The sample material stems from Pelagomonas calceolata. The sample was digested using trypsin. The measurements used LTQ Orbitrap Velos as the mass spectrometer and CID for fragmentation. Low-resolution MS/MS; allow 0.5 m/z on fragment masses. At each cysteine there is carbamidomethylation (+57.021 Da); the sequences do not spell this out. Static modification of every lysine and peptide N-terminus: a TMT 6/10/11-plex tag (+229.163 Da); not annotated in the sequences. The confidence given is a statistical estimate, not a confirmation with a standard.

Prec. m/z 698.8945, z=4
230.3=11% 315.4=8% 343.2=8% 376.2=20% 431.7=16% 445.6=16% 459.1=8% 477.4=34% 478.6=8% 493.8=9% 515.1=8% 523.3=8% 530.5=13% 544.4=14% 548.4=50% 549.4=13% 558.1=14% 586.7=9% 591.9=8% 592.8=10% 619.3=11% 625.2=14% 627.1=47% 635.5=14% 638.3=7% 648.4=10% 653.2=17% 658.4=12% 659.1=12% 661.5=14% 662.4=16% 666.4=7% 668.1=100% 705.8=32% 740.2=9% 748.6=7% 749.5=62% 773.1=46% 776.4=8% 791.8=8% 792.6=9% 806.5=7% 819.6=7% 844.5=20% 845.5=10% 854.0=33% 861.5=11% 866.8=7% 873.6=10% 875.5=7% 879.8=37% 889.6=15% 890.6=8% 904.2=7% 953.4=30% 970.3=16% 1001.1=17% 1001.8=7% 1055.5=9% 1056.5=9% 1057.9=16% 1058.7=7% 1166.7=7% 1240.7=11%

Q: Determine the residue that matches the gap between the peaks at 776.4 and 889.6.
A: The gap amounts to 113.2; the matching residue is leucine or isoleucine (L/I) at residue mass 113.1.

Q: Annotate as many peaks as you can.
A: 376.2 y1; 445.6 b6(2+); 477.4 y2; 493.8 b7(2+); 530.5 y3-H2O; 544.4 a3 or b8(2+); 548.4 y3; 549.4 y3+i; 558.1 b11(3+); 592.8 b9(2+); 635.5 y13(3+); 661.5 y4-H2O; 668.1 b14(3+); 705.8 b15(3+); 749.5 b16(3+); 773.1 b17(3+); 776.4 b5; 792.6 y5; 806.5 b18(3+); 854.0 y11(2+); 879.8 b12(2+); 889.6 b6; 890.6 b6+i; 904.2 y12(2+); 1001.1 b14(2+); 1057.9 b15(2+)

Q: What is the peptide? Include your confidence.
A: RGEFGLPTPKESNELMATK [almost certain]

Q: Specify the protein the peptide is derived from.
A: Triosephosphate isomerase (PCAL00307_LOCUS16096, A0A6S8WJ51), residues 121 to 139.

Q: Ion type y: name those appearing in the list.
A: y1, y2, y3, y5, y11, y12 and y13.

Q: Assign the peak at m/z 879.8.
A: That's b12(2+) at m/z 879.8, in other words the first 12 residues (RGEFGLPTPKES), charge 2+.